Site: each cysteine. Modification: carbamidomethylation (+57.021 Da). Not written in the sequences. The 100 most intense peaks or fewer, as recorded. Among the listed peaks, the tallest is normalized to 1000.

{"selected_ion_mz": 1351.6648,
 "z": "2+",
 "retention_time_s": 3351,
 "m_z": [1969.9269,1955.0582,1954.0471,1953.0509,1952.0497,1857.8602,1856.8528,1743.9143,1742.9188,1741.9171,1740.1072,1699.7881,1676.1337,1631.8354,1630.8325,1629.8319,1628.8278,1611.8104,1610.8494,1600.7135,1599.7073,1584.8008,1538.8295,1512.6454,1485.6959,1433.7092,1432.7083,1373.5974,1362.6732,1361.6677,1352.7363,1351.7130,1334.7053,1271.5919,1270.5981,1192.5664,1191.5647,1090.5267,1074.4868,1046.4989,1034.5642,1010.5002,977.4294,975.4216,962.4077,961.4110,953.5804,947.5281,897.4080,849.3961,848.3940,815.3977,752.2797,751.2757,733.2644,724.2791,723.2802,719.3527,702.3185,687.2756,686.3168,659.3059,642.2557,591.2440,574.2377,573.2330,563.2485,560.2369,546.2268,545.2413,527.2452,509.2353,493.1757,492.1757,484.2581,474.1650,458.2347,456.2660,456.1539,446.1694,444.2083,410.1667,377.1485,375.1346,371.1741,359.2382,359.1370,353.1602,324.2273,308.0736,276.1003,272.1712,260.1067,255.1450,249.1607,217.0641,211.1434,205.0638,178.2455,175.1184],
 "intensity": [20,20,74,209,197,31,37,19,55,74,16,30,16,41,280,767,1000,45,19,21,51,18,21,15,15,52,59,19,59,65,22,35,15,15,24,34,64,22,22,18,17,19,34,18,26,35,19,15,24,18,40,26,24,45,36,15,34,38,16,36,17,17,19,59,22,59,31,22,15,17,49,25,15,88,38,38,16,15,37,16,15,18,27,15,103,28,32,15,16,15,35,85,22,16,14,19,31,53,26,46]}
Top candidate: M[+15.9949]GATDVCPLIPVAGITLEECAELAR
Est. probability: 0.99
Not ruled out: -
Modified residues: oxidation on M1 | Mass error: +0.9 ppm | Matched intensity: 83% | Cleavages seen: 17 of 24 | Neutral mass: 2701.315 Da | Residues the ladder does not order: M1-G2, P8-L9, P11-V12, G14-I15, C20-E22, L23-A24
Identified fragments:
| m/z | ion |
|---|---|
| 175.1184 | y1 |
| 205.0638 | b2 |
| 211.1434 | int. PL |
| 260.1067 | int. VC |
| 276.1003 | b3 |
| 324.2273 | int. PLI |
| 359.1370 | b4-H2O |
| 359.2382 | y3 |
| 371.1741 | int. CPL |
| 375.1346 | int. DVC |
| 377.1485 | b4 |
| 474.1650 | b5-H2O |
| 484.2581 | int. CPLI |
| 492.1757 | b5 |
| 493.1757 | b5 M+1 |
| 527.2452 | b6-CH4SO |
| 563.2485 | a6 |
| 573.2330 | b6-H2O |
| 574.2377 | b6-H2O M+1 |
| 591.2440 | b6 |
| 687.2756 | b7-CH4SO |
| 702.3185 | y6-NH3 |
| 719.3527 | y6 |
| 723.2802 | a7 |
| 724.2791 | a7 M+1 |
| 733.2644 | b7-H2O |
| 751.2757 | b7 |
| 752.2797 | b7 M+1 |
| 848.3940 | y7 |
| 849.3961 | y7 M+1 |
| 897.4080 | b9-CH4SO |
| 961.4110 | b9 |
| 962.4077 | b9 M+1 |
| 977.4294 | y8 |
| 1010.5002 | b10-CH4SO |
| 1046.4989 | a10 |
| 1074.4868 | b10 |
| 1090.5267 | y9 |
| 1191.5647 | y10 |
| 1192.5664 | y10 M+1 |
| 1270.5981 | b12 |
| 1271.5919 | b12 M+1 |
| 1361.6677 | y12 |
| 1362.6732 | y12 M+1 |
| 1432.7083 | y13 |
| 1433.7092 | y13 M+1 |
| 1611.8104 | y15-NH3 |
| 1628.8278 | y15 |
| 1629.8319 | y15 M+1 |
| 1630.8325 | y15 M+2 |
| 1631.8354 | y15 M+3 |
| 1741.9171 | y16 |
| 1742.9188 | y16 M+1 |
| 1743.9143 | y16 M+2 |
| 1952.0497 | y18 |
| 1953.0509 | y18 M+1 |
| 1954.0471 | y18 M+2 |
| 1955.0582 | y18 M+3 |

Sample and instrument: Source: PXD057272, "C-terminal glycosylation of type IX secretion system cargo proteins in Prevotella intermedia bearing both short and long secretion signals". Derived from Prevotella intermedia ATCC 25611 = DSM 20706. Sample details: strain: ATCC 25611; medium: brain-heart infusion and tryptic soy broth with hemin, vitamin K and cysteine; time: 24 h growth. Protease used: trypsin. Acquisition instrument: Orbitrap Fusion Lumos.